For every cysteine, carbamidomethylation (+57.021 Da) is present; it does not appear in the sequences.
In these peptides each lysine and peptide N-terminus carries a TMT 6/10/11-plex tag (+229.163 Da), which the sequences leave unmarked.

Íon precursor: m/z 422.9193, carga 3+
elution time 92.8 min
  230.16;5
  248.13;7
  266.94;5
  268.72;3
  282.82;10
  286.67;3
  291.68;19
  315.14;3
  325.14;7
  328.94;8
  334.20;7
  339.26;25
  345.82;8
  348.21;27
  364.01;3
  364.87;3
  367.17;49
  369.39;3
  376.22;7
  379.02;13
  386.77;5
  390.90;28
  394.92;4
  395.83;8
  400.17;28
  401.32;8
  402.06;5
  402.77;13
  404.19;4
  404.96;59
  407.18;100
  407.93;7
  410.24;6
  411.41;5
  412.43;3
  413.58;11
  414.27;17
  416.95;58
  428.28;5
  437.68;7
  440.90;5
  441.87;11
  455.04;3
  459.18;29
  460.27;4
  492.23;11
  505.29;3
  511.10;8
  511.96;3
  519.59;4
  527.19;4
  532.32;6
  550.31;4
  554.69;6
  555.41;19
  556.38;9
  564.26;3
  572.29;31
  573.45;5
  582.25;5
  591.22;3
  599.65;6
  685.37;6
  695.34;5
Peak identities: 404.96 (b5++), 416.95 (precursor-H2O+++), 367.17 (b1+), 572.29 (y5+), 459.18 (y4+), 348.21 (b4++), 339.26 (a1+ or b4-H2O++), 291.68 (b3++), 441.87 (y8-H2O++), 395.83 (b5-H2O++), 685.37 (y6+), 573.45 (y5+ iso1), 582.25 (b3+), 695.34 (b4+), 460.27 (y4+ iso1)
Sequence: HQSLLGNIR
How sure: 98%
Other contenders: none found
PTMs: only the fixed ones | Chemical formula: C52[13C]4H96N17[15N]O15 | Precursor error: -3.7 ppm | Order not fixed by the main ion series: Q2-S3, G6-R9

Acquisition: Sample organism: Rattus norvegicus. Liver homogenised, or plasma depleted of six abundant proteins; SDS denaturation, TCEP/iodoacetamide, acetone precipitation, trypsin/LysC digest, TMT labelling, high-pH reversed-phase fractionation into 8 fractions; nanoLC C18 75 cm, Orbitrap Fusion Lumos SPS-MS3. Recorded for this sample: strain: Han Wistar (RjHan:WI); time: 12 weeks on diet; diet: CDAA and CSAA animals mixed in one TMT plex. The proteins underwent trypsin digestion. Measured on Orbitrap Fusion Lumos (CID). Low-resolution MS/MS; allow 0.5 m/z on fragment masses.